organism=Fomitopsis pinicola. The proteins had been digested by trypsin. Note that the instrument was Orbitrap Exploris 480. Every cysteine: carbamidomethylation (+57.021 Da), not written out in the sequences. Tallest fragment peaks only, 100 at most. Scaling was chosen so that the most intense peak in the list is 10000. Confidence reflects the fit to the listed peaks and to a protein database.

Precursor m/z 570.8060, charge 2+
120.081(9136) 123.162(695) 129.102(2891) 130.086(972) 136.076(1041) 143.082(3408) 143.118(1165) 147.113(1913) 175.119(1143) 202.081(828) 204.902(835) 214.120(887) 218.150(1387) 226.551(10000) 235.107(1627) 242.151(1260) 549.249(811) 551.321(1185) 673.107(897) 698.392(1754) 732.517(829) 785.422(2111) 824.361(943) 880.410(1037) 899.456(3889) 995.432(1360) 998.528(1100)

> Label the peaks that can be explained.
120.081 is Imm-F; 129.102 is y1-H2O; 130.086 is y1-NH3; 136.076 is Imm-Y; 143.082 is b2; 147.113 is y1; 202.081 is int(NS); 214.120 is int(VN); 218.150 is y2; 235.107 is int(SF); 242.151 is b3; 551.321 is y5; 698.392 is y6; 785.422 is y7; 899.456 is y8; 998.528 is y9

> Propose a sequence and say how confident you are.
AAVNSFGYIAK
Confidence in the match: very high, 99%

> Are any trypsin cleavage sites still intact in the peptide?
Count: 0.